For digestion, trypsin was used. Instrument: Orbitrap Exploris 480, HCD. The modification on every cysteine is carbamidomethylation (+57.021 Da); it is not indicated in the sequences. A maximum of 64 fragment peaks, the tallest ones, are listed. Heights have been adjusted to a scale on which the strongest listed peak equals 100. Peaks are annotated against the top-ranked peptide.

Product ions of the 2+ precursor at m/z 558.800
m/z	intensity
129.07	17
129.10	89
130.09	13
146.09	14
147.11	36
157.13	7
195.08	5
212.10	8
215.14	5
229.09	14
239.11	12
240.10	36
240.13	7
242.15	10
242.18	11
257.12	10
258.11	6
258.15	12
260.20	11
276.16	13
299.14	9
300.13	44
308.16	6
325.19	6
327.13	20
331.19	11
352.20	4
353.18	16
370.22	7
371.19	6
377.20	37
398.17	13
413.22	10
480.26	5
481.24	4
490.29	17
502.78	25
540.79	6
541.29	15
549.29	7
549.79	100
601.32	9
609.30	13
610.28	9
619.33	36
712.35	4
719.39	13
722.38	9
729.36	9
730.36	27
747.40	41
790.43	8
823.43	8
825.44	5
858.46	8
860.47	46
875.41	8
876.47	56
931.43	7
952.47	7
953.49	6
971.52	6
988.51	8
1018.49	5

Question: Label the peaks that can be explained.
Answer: [(147.11, "y1"), (276.16, "y2"), (377.20, "y3"), (490.29, "y4"), (619.33, "y5"), (860.47, "y7"), (257.12, "b2"), (129.10, "y1-H2O"), (130.09, "y1-NH3"), (258.15, "y2-H2O"), (601.32, "y5-H2O"), (730.36, "y6-NH3"), (239.11, "b2-H2O"), (240.10, "b2-NH3"), (352.20, "b3-H2O"), (353.18, "b3-NH3"), (480.26, "b4-H2O"), (481.24, "b4-NH3"), (609.30, "b5-H2O"), (610.28, "b5-NH3"), (722.38, "b6-H2O"), (823.43, "b7-H2O"), (952.47, "b8-H2O"), (549.79, "precursor-H2O²⁺"), (215.14, "IT internal"), (242.15, "QL internal"), (258.11, "QE internal"), (371.19, "LQE internal")]

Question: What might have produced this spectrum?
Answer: QQLQEITEK
Confidence in the match: confident
Lower-ranked matches: none found